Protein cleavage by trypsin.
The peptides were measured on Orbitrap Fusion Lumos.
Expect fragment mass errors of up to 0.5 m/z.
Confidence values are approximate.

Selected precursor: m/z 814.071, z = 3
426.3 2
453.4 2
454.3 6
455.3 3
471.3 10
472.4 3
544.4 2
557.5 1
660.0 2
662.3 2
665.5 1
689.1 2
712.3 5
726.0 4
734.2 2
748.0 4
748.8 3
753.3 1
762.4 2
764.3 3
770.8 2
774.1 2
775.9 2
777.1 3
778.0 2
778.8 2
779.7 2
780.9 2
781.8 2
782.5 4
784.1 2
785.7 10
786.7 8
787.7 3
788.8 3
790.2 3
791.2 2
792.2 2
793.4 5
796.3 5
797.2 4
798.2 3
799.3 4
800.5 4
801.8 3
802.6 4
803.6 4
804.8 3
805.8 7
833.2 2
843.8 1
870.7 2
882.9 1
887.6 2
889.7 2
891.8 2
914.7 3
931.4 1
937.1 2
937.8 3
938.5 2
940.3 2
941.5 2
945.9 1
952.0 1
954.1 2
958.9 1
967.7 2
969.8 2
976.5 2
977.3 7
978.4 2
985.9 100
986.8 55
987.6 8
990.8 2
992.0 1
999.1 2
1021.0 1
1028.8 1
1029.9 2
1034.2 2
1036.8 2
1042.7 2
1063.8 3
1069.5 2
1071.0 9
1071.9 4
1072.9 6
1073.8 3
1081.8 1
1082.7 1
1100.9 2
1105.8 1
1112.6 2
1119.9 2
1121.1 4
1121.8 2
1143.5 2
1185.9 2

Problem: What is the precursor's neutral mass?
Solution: From (m/z − 1.00728) × 3 we get 2439.191 Da.

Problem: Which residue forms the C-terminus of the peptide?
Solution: R, that is, arginine.

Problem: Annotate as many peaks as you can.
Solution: 726.0 [y12++], 937.1 [y16++], 985.9 [y17++ +P], 1071.0 [y19++ +GL], 471.3 [b5], 454.3 [b5-NH3], 455.3 [b5-NH3 13C], 472.4 [b5 13C]

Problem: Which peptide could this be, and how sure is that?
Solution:
#1 SNVGLPPPEVQLQNM(ox)M(ox)EGLAQR (0.95)

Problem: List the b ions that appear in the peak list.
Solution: b5.

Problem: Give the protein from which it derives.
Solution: Uncharacterized protein (SELMODRAFT_437723, D8QP52), residues 88 to 109; the same sequence is also encoded elsewhere (other genes: 1).

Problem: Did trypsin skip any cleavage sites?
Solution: None present.